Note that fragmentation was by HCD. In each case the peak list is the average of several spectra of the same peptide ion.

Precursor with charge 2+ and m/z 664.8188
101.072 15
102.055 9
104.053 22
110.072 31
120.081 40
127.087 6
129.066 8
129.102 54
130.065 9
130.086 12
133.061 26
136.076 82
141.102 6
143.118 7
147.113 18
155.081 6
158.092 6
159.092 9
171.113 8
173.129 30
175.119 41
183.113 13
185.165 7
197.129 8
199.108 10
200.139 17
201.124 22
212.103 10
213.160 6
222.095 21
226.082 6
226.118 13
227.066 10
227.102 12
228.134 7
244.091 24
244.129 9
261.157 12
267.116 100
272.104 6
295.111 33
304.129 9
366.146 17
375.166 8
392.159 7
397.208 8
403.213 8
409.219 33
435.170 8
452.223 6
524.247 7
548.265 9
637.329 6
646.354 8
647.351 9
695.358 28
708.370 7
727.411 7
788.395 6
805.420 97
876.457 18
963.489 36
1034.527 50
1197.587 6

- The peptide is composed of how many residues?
  It contains 12 residues.

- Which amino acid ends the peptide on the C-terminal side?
  That is arginine (R).

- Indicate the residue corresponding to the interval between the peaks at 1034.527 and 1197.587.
  gap=163.060; residue=tyrosine (Y); residue mass=163.063

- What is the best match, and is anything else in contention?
  - MYASAPALDFSR (99%)

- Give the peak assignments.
  104.053 imm(M) | 120.081 imm(F) | 136.076 imm(Y) | 158.092 y1-NH3 | 175.119 y1 | 267.116 a2 | 295.111 b2 | 366.146 b3 | 397.208 internal-PALD | 403.213 y7 2+ | 409.219 y3 | 435.170 b4-H2O | 524.247 y4 | 637.329 y5 | 708.370 y6 | 788.395 y7-NH3 | 876.457 y8 | 963.489 y9 | 1034.527 y10 | 1197.587 y11

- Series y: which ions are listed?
  y1, y3, y4, y5, y6, y7, y8, y9, y10 and y11.

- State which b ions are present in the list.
  b2 and b3.

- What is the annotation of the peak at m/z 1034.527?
  m/z 1034.527 = y10; the last 10 residues (ASAPALDFSR), charge 1+.

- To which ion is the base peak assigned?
  The signal at m/z 267.116 is annotated a2: the first 2 residues (MY), charge 1+, minus CO.